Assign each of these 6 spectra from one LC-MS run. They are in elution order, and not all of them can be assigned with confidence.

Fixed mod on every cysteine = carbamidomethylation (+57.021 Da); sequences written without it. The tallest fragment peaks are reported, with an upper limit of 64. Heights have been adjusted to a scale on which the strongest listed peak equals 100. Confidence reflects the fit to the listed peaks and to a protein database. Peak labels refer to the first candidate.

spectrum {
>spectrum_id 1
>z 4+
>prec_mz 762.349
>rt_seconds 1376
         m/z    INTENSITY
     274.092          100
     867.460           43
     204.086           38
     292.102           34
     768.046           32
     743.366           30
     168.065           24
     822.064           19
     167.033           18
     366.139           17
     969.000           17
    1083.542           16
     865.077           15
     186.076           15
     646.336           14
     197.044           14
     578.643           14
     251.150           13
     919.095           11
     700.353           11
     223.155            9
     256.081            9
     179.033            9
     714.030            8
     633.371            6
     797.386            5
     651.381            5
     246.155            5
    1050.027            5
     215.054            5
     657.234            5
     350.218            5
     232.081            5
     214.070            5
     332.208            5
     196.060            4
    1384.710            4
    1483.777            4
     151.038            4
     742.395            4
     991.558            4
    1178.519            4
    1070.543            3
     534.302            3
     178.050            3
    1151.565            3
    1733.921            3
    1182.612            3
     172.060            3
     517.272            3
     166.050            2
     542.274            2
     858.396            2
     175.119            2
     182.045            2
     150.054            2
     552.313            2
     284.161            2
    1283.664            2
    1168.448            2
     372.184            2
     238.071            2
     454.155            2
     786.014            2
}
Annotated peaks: [(175.119, "y1"), (246.155, "y2"), (517.272, "y5"), (743.366, "y7"), (372.184, "y7^2"), (858.396, "y8"), (1083.542, "y10"), (542.274, "y10^2"), (1182.612, "y11"), (1283.664, "y12"), (1384.710, "y13"), (1483.777, "y14"), (742.395, "y14^2"), (251.150, "b2"), (350.218, "b3"), (552.313, "b5"), (651.381, "b6"), (991.558, "b9"), (332.208, "b3-H2O"), (534.302, "b5-H2O"), (633.371, "b6-H2O"), (223.155, "a2"), (168.065, "oxonium HexNAc-2H2O"), (186.076, "oxonium HexNAc-H2O"), (204.086, "oxonium HexNAc"), (274.092, "oxonium NeuAc-H2O"), (292.102, "oxonium NeuAc"), (366.139, "oxonium HexHexNAc"), (578.643, "Y0^3"), (646.336, "Y1^3"), (657.234, "oxonium HexHexNAcNeuAc"), (867.460, "Y0^2"), (969.000, "Y1^2"), (1733.921, "Y0")]
Ranked matches:
1. HLVTTVPKDPEAAEAR with O-linked sugar of composition HexNAc2Hex2NeuAc2 (+1312.455 Da); the site is not settled [high]

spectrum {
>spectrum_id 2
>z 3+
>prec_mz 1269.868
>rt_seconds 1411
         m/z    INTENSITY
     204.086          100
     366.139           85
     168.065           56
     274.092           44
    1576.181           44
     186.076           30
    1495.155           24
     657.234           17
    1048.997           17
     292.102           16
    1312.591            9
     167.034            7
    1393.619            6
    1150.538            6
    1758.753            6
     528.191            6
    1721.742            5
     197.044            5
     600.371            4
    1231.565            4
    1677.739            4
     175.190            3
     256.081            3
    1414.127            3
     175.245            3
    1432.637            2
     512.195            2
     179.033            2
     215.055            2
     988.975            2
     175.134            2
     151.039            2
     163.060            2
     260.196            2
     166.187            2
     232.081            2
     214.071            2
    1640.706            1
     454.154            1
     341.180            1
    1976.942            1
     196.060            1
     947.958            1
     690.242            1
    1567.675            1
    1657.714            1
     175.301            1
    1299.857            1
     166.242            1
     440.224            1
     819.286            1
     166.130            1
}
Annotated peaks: none
Ranked matches: unidentified

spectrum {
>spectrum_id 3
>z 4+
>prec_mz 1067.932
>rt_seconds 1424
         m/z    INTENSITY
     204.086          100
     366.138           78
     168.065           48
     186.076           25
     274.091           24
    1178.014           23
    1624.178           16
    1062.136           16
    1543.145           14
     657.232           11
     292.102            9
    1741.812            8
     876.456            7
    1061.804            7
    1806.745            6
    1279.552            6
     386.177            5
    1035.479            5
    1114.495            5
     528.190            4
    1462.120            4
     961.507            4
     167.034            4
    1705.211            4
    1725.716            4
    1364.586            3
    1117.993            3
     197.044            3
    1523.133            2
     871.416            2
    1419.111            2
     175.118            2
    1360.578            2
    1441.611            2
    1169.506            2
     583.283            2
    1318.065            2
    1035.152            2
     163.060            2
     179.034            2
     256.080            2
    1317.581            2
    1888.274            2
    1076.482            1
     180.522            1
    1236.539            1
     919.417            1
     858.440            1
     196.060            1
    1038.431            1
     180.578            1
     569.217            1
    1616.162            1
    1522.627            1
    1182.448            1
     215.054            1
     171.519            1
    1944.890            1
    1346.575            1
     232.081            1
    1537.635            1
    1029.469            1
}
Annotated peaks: [(175.118, "y1"), (386.177, "b3"), (1182.448, "b10"), (1537.635, "b13"), (168.065, "oxonium HexNAc-2H2O"), (186.076, "oxonium HexNAc-H2O"), (204.086, "oxonium HexNAc"), (274.091, "oxonium NeuAc-H2O"), (292.102, "oxonium NeuAc"), (366.138, "oxonium HexHexNAc"), (528.190, "oxonium Hex2HexNAc"), (657.232, "oxonium HexHexNAcNeuAc"), (1076.482, "Y0^2"), (1178.014, "Y1^2"), (1279.552, "Y2^2"), (1360.578, "Y3^2"), (1441.611, "Y4^2"), (1522.627, "Y5^2"), (1523.133, "Y5^2+i")]
Ranked matches:
1. RNDAGSYECEIQNPASAN(+2116.76)R [high]
Mods: an N-glycan of composition HexNAc5Hex5NeuAc1 on N18 | Formula: C166H266N36O92S | Bond coverage: 4 of 18

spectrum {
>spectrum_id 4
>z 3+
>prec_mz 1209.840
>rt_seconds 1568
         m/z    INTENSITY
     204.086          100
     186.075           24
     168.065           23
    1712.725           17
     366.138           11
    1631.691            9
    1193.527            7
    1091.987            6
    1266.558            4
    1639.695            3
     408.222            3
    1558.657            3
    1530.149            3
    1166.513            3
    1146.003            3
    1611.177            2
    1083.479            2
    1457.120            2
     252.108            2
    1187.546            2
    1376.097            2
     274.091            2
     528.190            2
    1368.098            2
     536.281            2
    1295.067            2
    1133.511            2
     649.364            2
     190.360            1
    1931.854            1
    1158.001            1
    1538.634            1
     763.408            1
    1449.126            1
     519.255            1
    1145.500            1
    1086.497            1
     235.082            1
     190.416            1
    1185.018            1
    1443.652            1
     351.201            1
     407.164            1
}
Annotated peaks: [(351.201, "y3"), (408.222, "y4"), (536.281, "y5"), (649.364, "y6"), (763.408, "y7"), (1086.497, "y9"), (1187.546, "y10"), (1443.652, "y12"), (1931.854, "y16"), (252.108, "b2"), (519.255, "y5-NH3"), (235.082, "b2-NH3"), (168.065, "oxonium HexNAc-2H2O"), (186.075, "oxonium HexNAc-H2O"), (204.086, "oxonium HexNAc"), (366.138, "oxonium HexHexNAc"), (528.190, "oxonium Hex2HexNAc"), (1091.987, "Y0^2"), (1193.527, "Y1^2"), (1266.558, "Y1+Fuc^2"), (1295.067, "Y2^2"), (1368.098, "Y2+Fuc^2"), (1376.097, "Y3^2"), (1457.120, "Y4^2")]
Ranked matches:
1. N(+1444.53)HTCNLQQTCYNLQGGFK [high]
Mods: an N-glycan of composition HexNAc4Hex3Fuc1 on N1 | Formula: C147H231N33O69S2 | Bond coverage: 9 of 17

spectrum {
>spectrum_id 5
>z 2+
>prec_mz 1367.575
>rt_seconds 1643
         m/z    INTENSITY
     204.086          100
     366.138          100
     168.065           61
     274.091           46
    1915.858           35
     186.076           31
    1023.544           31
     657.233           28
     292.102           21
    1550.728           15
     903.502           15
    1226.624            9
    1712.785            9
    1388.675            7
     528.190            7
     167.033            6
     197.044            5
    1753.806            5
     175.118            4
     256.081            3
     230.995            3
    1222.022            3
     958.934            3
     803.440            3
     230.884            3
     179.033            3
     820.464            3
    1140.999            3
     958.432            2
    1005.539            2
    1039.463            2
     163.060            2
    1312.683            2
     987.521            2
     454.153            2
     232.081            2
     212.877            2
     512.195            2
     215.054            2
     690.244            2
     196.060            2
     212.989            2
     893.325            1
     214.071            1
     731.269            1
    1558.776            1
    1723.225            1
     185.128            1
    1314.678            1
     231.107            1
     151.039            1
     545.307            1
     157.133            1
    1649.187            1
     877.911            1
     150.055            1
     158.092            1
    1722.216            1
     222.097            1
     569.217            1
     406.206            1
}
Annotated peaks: [(175.118, "y1"), (185.128, "b2"), (545.307, "b5"), (158.092, "y1-NH3"), (406.206, "y3-NH3"), (157.133, "a2"), (168.065, "oxonium HexNAc-2H2O"), (186.076, "oxonium HexNAc-H2O"), (204.086, "oxonium HexNAc"), (274.091, "oxonium NeuAc-H2O"), (292.102, "oxonium NeuAc"), (366.138, "oxonium HexHexNAc"), (528.190, "oxonium Hex2HexNAc"), (657.233, "oxonium HexHexNAcNeuAc"), (820.464, "Y0"), (1023.544, "Y1"), (1226.624, "Y2"), (1388.675, "Y3"), (1550.728, "Y4"), (1712.785, "Y5")]
Ranked matches:
1. ALVNFTR plus an N-glycan near 1914 Da; its composition is open [high]

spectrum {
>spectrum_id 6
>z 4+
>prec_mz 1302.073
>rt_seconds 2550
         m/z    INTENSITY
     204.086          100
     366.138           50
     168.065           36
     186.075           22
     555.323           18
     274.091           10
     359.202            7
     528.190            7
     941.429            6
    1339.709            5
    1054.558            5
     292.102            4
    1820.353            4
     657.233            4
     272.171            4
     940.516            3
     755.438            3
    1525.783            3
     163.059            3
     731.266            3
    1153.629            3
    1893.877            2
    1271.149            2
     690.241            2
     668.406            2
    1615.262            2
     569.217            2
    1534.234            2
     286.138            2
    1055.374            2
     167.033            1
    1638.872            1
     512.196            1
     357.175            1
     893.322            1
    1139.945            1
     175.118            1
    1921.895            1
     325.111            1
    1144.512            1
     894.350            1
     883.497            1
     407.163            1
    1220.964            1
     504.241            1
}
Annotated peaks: [(175.118, "y1"), (272.171, "y2"), (359.202, "y3"), (555.323, "y5"), (668.406, "y6"), (755.438, "y7"), (883.497, "y8"), (940.516, "y9"), (1054.558, "y10"), (1153.629, "y11"), (1339.709, "y12"), (1525.783, "y13"), (1638.872, "y14"), (286.138, "b3"), (357.175, "b4"), (504.241, "b5"), (168.065, "oxonium HexNAc-2H2O"), (186.075, "oxonium HexNAc-H2O"), (204.086, "oxonium HexNAc"), (366.138, "oxonium HexHexNAc"), (512.196, "oxonium HexHexNAcFuc"), (528.190, "oxonium Hex2HexNAc"), (1820.353, "Y1^2"), (1921.895, "Y2^2")]
Ranked matches:
1. DAVAFTCEPEAQNTTYLWWVNGQSLPVSPR with an N-glycan of about 1769 Da, composition not settled [high]

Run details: Enzymatic digestion was performed using trypsin. Dissociation method: HCD.